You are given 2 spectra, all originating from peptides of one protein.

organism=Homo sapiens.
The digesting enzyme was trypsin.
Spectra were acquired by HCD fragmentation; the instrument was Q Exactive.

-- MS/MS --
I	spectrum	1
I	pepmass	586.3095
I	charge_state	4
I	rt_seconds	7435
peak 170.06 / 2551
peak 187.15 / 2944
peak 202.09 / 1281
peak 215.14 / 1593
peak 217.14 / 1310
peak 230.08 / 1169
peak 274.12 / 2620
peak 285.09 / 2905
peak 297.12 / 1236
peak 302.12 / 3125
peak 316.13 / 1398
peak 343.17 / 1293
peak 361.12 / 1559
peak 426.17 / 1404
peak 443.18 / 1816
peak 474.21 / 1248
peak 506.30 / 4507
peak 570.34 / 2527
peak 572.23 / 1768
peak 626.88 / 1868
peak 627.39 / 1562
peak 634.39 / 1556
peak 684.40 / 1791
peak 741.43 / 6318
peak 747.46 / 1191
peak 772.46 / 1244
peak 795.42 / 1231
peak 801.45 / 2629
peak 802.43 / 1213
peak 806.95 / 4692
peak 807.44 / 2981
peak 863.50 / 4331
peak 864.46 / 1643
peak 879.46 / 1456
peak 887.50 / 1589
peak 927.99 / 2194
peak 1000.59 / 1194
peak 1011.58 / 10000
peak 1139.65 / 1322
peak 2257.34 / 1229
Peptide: WDWELMNDIKPIWQRPSK
Estimated probability: 99%
Assigned peaks: ND internal (230.08); a2 (274.12); b2 (302.12); WE internal (316.13); NDI internal (343.17); MND internal (361.12); LMND internal (474.21); y8++ (506.30); y9++ (570.34); y10++ (626.88); y11++ (684.40); y12++ (741.43); y6 (801.45); y13++ (806.95); y14++ (863.50); y15++ (927.99); y8 (1011.58)

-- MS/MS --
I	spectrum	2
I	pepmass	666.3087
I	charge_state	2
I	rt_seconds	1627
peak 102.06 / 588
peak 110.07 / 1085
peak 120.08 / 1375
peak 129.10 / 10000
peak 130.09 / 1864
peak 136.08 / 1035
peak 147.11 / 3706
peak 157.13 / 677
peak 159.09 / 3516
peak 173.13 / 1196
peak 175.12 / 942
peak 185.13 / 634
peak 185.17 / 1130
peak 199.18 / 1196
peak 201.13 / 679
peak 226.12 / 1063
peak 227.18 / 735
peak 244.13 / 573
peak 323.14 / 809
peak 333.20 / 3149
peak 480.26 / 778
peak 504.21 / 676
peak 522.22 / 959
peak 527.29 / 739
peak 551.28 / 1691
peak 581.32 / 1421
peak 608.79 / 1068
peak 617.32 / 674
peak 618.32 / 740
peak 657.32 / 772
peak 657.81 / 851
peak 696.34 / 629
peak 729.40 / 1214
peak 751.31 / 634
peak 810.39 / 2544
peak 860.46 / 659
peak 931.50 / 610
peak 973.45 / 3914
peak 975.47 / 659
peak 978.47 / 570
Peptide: DDKYNDTFWK
Estimated probability: 99%
Assigned peaks: F immonium (120.08); y1-H2O (129.10); y1-NH3 (130.09); Y immonium (136.08); y1 (147.11); W immonium (159.09); y2 (333.20); y3 (480.26); b4-H2O (504.21); b4 (522.22); y8++ (551.28); y4 (581.32); y9++ (608.79); y5 (696.34); b6 (751.31); y6 (810.39); y7 (973.45)

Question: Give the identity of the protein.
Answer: Endoplasmin (HSP90B1, P14625).

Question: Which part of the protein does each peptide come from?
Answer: WDWELMNDIKPIWQRPSK (331-348), DDKYNDTFWK (477-486).

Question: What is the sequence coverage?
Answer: 28 of 803 residues; coverage 3%.